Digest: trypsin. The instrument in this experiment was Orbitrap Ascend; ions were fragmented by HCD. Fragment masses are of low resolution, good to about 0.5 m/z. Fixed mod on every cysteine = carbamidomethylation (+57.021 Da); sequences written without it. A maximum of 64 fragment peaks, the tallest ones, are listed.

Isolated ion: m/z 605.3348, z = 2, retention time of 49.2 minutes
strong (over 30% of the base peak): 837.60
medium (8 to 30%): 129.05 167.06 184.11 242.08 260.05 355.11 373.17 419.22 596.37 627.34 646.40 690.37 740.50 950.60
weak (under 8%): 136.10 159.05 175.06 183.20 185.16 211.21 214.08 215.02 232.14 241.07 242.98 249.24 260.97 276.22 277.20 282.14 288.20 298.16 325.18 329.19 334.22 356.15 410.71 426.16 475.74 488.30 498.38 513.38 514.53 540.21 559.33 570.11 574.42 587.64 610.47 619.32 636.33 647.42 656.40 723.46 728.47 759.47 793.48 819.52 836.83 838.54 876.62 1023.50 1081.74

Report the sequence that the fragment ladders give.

Precursor m/z 605.3348, charge 2+, neutral mass 1208.655 Da.

In the y series, reading runs from the C-terminus and begins at water plus a proton (19.018):
y? 185.16: +166.14 = an open gap
y? 298.16: +113.00 = L/I
y? 513.38: +215.22 = maybe K/Q + S, or N + T; order not shown
y? 627.34: +113.96 = N
y? 740.50: +113.16 = L/I
y? 837.60: +97.10 = P
y? 950.60: +113.00 = L/I
y? 1081.74: +131.14 = M
Beyond the last y ion, up to the whole peptide (MH+): 127.92 = K/Q

Reading from the N-terminal end, the b series starts at a proton (1.007):
b2 260.05: +259.04 = maybe C(+57.02) + V, or K/Q + M; order not shown
b3 373.17: +113.12 = L/I

These steps get as far as (K/Q)MLPLN<215.22>L<166.14>, leaving the gaps open. Any L could be I.

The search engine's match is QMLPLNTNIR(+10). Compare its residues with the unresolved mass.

- TN: calculated 215.091, observed 215.22
- R(+10): calculated 166.109, observed 166.14
Total: 1208.657 Da calculated, 1208.655 Da from the precursor.

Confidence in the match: 99%
Peak annotations: y(1)-H2O = 167.06 | y(1) = 185.16 | a(2) = 232.14 | b(2)-H2O = 242.08 | b(2) = 260.05 | y(2) = 298.16 | b(3)-H2O = 355.11 | b(3) = 373.17 | y(7)(2+) = 419.22 | y(4) = 513.38 | prec-H2O(2+) = 596.37 | y(5) = 627.34 | y(6)-NH3 = 723.46 | y(6) = 740.50 | y(7)-H2O = 819.52 | y(7) = 837.60 | y(7) M+1 = 838.54 | y(8) = 950.60 | y(9) = 1081.74